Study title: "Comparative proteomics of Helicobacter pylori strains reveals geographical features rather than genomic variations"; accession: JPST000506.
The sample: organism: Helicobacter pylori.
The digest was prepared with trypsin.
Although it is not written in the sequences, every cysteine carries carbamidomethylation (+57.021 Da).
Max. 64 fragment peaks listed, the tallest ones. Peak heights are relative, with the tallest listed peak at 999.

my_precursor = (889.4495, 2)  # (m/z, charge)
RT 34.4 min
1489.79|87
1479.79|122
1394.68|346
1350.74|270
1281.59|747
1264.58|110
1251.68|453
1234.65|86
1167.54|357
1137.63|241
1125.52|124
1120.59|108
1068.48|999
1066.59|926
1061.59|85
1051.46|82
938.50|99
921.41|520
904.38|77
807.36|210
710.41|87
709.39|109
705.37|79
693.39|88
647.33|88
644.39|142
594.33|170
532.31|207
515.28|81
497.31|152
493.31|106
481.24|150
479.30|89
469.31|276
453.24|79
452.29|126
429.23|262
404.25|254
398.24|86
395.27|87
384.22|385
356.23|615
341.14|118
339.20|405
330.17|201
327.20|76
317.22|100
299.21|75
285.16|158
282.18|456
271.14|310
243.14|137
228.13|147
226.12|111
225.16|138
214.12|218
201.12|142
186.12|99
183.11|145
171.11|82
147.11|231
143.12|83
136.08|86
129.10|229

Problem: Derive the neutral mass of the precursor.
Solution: A neutral mass of 1776.884 Da follows from (m/z − 1.00728) × 2.

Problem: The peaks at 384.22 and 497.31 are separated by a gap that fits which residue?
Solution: The gap comes to 113.09. The residue that fits is leucine or isoleucine (L/I), residue mass 113.08.

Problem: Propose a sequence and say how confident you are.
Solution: GGVGLLNVFNCDQSGIK
Probability correct: 99%

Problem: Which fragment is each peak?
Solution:
- 1068.48: y9
- 1281.59: y11
- 356.23: a5
- 921.41: y8
- 384.22: b5
- 1167.54: y10
- 1394.68: y12
- 271.14: b4
- 469.31: a6
- 404.25: y4
- 147.11: y1
- 129.10: y1-H2O
- 214.12: b3
- 807.36: y7
- 532.31: y5
- 594.33: b7-NH3
- 497.31: b6
- 228.13: LN internal
- 317.22: y3
- 186.12: a3
- 479.30: b6-H2O
- 693.39: b8-NH3
- 647.33: y6
- 710.41: b8
- 398.24: GLLN internal
- 143.12: GL-CO internal
- 171.11: GL internal
- 1051.46: y9-NH3
- 515.28: y5-NH3
- 904.38: y8-NH3
- 327.20: LNV internal
- 299.21: y3-H2O